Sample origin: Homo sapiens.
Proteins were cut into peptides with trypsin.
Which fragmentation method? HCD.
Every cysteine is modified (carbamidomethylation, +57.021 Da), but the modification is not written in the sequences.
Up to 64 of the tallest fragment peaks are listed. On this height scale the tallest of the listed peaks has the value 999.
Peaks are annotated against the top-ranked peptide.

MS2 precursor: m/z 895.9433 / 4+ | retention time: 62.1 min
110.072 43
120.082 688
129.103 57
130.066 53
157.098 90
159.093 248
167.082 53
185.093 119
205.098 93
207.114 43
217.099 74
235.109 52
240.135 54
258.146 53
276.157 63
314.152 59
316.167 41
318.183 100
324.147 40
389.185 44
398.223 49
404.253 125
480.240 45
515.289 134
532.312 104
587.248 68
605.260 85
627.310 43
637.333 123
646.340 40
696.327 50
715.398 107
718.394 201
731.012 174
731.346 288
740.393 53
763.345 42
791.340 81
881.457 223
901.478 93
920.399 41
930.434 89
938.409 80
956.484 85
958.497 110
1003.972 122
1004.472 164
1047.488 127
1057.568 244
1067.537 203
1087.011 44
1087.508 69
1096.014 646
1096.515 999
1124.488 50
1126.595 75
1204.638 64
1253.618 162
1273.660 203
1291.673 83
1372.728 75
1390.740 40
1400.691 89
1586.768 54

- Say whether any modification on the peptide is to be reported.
  No modifications to list.

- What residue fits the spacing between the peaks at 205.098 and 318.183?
  Taking the difference yields 113.085, in agreement with leucine or isoleucine (L/I), residue mass 113.084.

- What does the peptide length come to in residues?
  The peptide is 28 residues long.

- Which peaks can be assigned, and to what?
  y2 +EK = 276.157, y3 +K = 404.253, y4 +Q = 532.312, y5 +W = 718.394, y5+++ = 240.135, y6 +Y = 881.457, y7 +W = 1067.537, y8 +W = 1253.618, y8++ = 627.310, y9 +F = 1400.691, y10 +W = 1586.768, y13++ +GSE = 930.434, y14++ +F = 1003.972, y15++ +S = 1047.488, y16++ +P = 1096.014, y16+++ = 731.012, b2 +FG = 205.098, b3 +I = 318.183, b6 +FIH = 715.398, b7 +W = 901.478, b8 +G = 958.497, b9 +V = 1057.568, b10 +F = 1204.638, b11 +S = 1291.673, b11++ = 646.340, b12 +V = 1390.740, y1-H2O = 129.103, y2-H2O = 258.146, y4-NH3 = 515.289, y16-H2O++ = 1087.011, y16-NH3++ = 1087.508, b11-H2O = 1273.660, b11-H2O++ = 637.333, b12-H2O = 1372.728, int(GV) = 157.098, int(PS-H2O) = 167.082, int(PS) = 185.093, int(FS-CO) = 207.114, int(FS-H2O) = 217.099, int(FS) = 235.109, int(HW) = 324.147, int(PSFG) = 389.185, int(FIH) = 398.223, int(HWGV) = 480.240, int(PSFGSE) = 605.260, Imm-H = 110.072, Imm-F = 120.082, Imm-W = 159.093, y16+++ isotope = 731.346, y14++ isotope = 1004.472, y16++ isotope = 1096.515

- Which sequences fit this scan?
  FGIFIHWGVFSVPSFGSEWFWWYWQKEK
Chance of being right: 99%

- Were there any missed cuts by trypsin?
  1: after K26.

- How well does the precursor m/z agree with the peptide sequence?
  The theoretical m/z is 895.9381, which gives an error of +5.8 ppm.

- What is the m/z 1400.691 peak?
  What appears at m/z 1400.691 is y9, namely the last 9 residues (FWWYWQKEK), charge 1+.